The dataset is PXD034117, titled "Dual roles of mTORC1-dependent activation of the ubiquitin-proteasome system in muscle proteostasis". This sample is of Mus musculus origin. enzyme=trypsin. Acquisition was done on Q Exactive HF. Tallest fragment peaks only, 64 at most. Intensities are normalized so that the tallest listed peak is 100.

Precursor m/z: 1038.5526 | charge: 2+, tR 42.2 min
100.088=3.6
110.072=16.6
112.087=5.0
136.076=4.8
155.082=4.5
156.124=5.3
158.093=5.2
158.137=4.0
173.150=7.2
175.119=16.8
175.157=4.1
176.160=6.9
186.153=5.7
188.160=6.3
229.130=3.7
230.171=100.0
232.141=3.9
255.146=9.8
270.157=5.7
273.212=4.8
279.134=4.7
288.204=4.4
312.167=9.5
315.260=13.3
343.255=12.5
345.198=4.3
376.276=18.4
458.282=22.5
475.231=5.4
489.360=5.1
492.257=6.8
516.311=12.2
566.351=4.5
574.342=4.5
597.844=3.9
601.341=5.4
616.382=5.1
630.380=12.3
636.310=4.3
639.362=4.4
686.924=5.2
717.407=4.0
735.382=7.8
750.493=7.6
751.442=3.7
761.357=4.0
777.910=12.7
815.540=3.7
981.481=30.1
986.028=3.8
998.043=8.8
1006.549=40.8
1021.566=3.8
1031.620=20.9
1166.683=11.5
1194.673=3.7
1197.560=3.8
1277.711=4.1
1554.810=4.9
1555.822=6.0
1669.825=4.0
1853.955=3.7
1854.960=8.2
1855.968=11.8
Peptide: [+229.1629]-IDK[+229.1629]TDYM[+15.9949]VGSYGPR (near certain)
Modifications: a TMT 6/10/11-plex tag on the N-terminus, a TMT 6/10/11-plex tag on K3 and oxidation on M7; Chemical formula: C86[13C]8H148N20[15N]2O28S; Monoisotopic mass: 2075.0763 Da; Precursor error: +6.9 ppm; Matched intensity: 59%; Bond coverage: 9 of 13; Measured neutral mass: 2075.091 Da; Residues the ladder does not order: T4-D5, G9-S10, Y11-P13
Peaks accounted for: 175.119 = y1, 492.257 = y4, 636.310 = y6, 735.382 = y7, 343.255 = b1, 458.282 = b2, 815.540 = b3, 1031.620 = b5, 1194.673 = b6, 158.093 = y1-NH3, 255.146 = y2-NH3, 312.167 = y3-NH3, 475.231 = y4-NH3, 981.481 = y9-CH4SO, 1197.560 = y11-CH4SO, 1554.810 = y12-CH4SO, 1277.711 = b7-CH4SO, 315.260 = a1, 1166.683 = a6, 1006.549 = parent-CH4SO++, 574.342 = internal DK[+229.1629]T, 112.087 = imm R-NH3, 136.076 = imm Y, 230.171 = tag ion, 1555.822 = y12-CH4SO 13C